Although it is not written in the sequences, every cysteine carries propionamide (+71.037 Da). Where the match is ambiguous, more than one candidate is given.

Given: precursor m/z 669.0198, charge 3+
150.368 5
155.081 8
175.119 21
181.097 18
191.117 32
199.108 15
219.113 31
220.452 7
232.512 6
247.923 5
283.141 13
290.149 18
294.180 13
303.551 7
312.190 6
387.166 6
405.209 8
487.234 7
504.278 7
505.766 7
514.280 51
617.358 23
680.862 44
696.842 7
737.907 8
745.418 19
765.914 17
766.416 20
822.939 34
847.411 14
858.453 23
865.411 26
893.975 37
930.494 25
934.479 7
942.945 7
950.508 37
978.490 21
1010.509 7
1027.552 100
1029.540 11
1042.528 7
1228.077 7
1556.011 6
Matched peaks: no assignments
Putative IDs: no confident match
Measured neutral mass: 2004.038 Da

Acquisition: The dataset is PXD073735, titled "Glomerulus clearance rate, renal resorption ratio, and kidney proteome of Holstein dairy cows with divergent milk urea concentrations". Sample organism: Bos taurus. Conditions of this sample: strain: German Holstein; material: kidney cortex and medulla; medium: total mixed ration, 15% crude protein. For digestion, trypsin was used. Source instrument: Q Exactive HF.